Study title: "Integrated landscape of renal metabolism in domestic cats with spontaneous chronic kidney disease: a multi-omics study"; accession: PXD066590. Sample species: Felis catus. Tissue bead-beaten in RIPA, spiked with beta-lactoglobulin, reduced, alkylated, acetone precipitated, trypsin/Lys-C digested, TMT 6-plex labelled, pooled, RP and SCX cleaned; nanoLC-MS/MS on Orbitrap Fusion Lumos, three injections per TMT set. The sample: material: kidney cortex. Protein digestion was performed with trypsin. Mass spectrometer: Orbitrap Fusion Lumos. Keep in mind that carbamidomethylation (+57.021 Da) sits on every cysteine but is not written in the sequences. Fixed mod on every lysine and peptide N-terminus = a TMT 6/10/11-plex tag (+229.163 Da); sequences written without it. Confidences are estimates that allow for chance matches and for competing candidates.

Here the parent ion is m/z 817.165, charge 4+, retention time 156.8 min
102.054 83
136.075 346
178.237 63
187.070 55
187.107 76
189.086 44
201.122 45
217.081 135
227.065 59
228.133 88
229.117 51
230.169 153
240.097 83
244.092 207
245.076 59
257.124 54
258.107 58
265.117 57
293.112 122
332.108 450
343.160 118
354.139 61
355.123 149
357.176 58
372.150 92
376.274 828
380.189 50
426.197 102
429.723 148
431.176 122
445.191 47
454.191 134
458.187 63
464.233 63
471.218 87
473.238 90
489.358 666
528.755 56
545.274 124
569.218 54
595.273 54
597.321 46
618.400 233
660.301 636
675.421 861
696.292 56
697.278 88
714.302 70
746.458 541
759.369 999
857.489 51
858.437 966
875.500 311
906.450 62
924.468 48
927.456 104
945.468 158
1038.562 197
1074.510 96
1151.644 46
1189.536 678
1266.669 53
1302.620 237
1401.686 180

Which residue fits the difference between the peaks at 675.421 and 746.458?
Observed difference: 71.037. Matching residue: alanine (A). Residue mass: 71.037.

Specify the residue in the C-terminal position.
Lysine, symbol K.

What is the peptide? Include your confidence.
EADDVVSEDLVQQDVQDLYEAGELK, probability 99%

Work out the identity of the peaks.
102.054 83 imm E
136.075 346 imm Y
178.237 63 ?
187.070 55 int(AD)
187.107 76 int(VS)
189.086 44 int(SE-CO)
201.122 45 int(DL-CO)
217.081 135 int(SE)
227.065 59 int(ED-H2O)
228.133 88 int(VQ)
229.117 51 int(DL)
230.169 153 whole tag
240.097 83 int(EAG-H2O)
244.092 207 int(QD)
245.076 59 int(ED)
257.124 54 int(QQ)
258.107 58 int(EAG)
265.117 57 int(YE-CO)
293.112 122 int(YE)
332.108 450 int(SED)
343.160 118 int(QDV)
354.139 61 ?
355.123 149 ?
357.176 58 int(QDL)
372.150 92 int(QQD)
376.274 828 y1
380.189 50 ?
426.197 102 ?
429.723 148 ?
431.176 122 int(VSED)
445.191 47 int(SEDL)
454.191 134 ?
458.187 63 int(DVQD)
464.233 63 ?
471.218 87 int(VQQD)
473.238 90 ?
489.358 666 y2
528.755 56 ?
545.274 124 b3
569.218 54 ?
595.273 54 ?
597.321 46 ?
618.400 233 y3
660.301 636 b4
675.421 861 y4
696.292 56 ?
697.278 88 ?
714.302 70 ?
746.458 541 y5
759.369 999 b5
857.489 51 y6-H2O
858.437 966 b6
875.500 311 y6
906.450 62 ?
924.468 48 y14-NH3^2+
927.456 104 b7-H2O
945.468 158 b7
1038.562 197 y7
1074.510 96 b8
1151.644 46 y8
1189.536 678 b9
1266.669 53 y9
1302.620 237 b10
1401.686 180 b11

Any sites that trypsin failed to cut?
No site was missed.

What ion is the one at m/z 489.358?
It is y2 at m/z 489.358: the last 2 residues (LK), charge 1+.

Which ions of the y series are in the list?
y1, y2, y3, y4, y5, y6, y7, y8 and y9.